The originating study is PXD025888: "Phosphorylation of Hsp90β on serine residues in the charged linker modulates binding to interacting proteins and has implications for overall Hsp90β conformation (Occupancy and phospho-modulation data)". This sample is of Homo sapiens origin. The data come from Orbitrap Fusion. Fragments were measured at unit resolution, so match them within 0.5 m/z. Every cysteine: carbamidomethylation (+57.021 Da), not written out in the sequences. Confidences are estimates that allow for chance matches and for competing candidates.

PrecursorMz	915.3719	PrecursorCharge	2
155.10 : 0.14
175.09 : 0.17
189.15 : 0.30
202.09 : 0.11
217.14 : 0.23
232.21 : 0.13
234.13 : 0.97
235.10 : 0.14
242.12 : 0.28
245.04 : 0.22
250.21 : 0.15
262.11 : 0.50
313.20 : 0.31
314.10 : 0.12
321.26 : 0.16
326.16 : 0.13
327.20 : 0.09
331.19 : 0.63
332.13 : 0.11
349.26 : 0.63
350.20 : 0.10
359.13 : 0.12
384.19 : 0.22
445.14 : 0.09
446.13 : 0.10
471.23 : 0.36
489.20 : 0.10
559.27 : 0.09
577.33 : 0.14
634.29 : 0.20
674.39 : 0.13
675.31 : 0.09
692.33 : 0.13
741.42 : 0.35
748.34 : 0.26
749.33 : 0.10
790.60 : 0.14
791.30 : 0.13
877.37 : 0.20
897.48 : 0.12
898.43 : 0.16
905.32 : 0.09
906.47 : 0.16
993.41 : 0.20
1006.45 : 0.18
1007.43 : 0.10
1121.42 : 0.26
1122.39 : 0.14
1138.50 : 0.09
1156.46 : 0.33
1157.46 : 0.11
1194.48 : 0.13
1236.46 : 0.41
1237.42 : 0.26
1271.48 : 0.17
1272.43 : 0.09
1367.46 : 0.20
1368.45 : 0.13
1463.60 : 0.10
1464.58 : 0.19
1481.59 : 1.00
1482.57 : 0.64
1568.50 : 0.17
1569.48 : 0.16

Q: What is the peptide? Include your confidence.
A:
1. NFSNMDDEENYSAASK(+8.01) 99%

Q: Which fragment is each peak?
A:
155.10	y1+
234.13	a2+
242.12	y2+
245.04	b2-NH3+
262.11	b2+
313.20	y3+
321.26	a3+
331.19	b3-H2O+
349.26	b3+
350.20	b3+ iso1
384.19	y4+
445.14	b4-H2O+
446.13	b4-NH3+
471.23	y5+
634.29	y6+
692.33	b6-NH3+
741.42	y13++
748.34	y7+
749.33	y7+ iso1
877.37	y8+
906.47	precursor-H2O++
1006.45	y9+
1007.43	y9+ iso1
1121.42	y10+
1122.39	y10+ iso1
1236.46	y11+
1237.42	y11+ iso1
1367.46	y12+
1368.45	y12+ iso1
1463.60	y13-H2O+
1464.58	y13-NH3+
1481.59	y13+
1482.57	y13+ iso1
1568.50	y14+
1569.48	y14+ iso1

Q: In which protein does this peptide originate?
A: Centromere/kinetochore protein zw10 homolog (ZW10, O43264), residues 609 to 624.

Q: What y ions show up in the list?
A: y1, y2, y3, y4, y5, y6, y7, y8, y9, y10, y11, y12, y13 and y14.